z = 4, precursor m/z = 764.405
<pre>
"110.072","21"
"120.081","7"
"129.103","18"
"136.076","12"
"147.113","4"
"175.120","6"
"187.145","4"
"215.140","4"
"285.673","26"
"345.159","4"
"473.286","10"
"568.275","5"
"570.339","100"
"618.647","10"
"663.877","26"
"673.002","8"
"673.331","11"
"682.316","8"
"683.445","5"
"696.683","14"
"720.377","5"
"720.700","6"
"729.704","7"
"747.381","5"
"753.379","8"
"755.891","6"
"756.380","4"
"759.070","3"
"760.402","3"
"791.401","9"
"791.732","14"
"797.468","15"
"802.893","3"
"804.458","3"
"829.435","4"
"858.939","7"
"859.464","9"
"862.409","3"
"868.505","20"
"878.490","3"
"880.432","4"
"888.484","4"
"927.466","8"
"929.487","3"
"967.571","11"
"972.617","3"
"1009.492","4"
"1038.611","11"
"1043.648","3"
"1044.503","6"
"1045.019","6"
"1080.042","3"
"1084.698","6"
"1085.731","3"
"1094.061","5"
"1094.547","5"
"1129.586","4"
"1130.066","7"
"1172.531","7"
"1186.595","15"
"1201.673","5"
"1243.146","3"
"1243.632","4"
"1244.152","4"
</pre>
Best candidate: ITTHDNPTYEKFGVIHYAVANIPGAVAR - 99%
Bond coverage: 15 of 27; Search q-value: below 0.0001; From protein: Alanine dehydrogenase (ald, Q6LX40); Residues: 281-308; Stretches of unproven order: I1-T2, T3-D5, P7-E10, K11-F12, G13-I15, G24-A27
Peak identities:
y1	175.120
y5	473.286
y6	570.339
y6 2+	285.673
y8	797.468
y9	868.505
y10	967.571
y11	1038.611
y12	1201.673
y16 2+	804.458
b2	215.140
b5	568.275
b6	682.316
b10	1172.531
b15 2+	858.939
b16 2+	927.466
b16 3+	618.647
b17 3+	673.002
b18 3+	696.683
b19 2+	1094.061
b19 3+	729.704
b20 3+	753.379
b21 2+	1186.595
b21 3+	791.401
b22 2+	1243.146
b8-H2O	862.409
a2	187.145
immonium H	110.072
immonium F	120.081
immonium Y	136.076
b17 3+ iso1	673.331
b21 3+ iso1	791.732

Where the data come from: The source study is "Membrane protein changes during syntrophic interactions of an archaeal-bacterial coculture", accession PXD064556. Organisms in this study: Nitratidesulfovibrio vulgaris str. Hildenborough and Methanococcus maripaludis S2. Recorded for this sample: material: whole cells; medium: CCMA medium, anaerobic, 37 °C; time: stationary phase. Protease used: trypsin. Run on Orbitrap Exploris 480, fragmented with HCD.